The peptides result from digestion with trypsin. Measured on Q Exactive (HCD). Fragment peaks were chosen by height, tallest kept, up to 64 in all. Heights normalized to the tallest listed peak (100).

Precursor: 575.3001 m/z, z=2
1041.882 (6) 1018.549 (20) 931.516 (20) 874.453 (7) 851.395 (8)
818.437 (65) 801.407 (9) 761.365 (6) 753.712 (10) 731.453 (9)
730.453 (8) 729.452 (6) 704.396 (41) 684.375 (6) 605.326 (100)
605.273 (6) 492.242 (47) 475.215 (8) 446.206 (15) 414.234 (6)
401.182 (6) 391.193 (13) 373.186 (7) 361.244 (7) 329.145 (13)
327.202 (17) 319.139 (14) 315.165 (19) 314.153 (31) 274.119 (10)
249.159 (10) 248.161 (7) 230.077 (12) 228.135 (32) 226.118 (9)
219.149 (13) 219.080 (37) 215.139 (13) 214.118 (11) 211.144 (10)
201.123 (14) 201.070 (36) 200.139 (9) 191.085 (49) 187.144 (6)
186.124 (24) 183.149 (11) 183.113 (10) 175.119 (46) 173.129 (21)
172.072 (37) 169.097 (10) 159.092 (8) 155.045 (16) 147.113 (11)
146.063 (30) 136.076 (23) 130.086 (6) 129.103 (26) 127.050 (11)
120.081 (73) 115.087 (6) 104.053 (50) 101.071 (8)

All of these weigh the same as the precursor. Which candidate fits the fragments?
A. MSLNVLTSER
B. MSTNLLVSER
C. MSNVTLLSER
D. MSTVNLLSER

A
The b and y ions that match come to 10 for A, 5 for B, 5 for C and 5 for D.

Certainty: 0.99
Peak labels:
  605.326 y5
  818.437 y7
  104.053 imm M
  191.085 a2
  492.242 y4
  175.119 y1
  704.396 y6
  219.080 b2
  201.070 b2-H2O
  228.135 internal-LN
  314.153 b3-H2O
  186.124 internal-NV-CO
  173.129 internal-SL-CO
  1018.549 y9
  931.516 y8
  315.165 internal-SLN
  327.202 internal-LNV
  446.206 b4
  201.123 internal-SL
  215.139 internal-LT
  391.193 y3
  214.118 internal-NV
  183.113 internal-SL-H2O
  801.407 y7-NH3
  200.139 internal-LN-CO
  475.215 y4-NH3
  373.186 y3-H2O
  414.234 internal-SLNV
  187.144 internal-LT-CO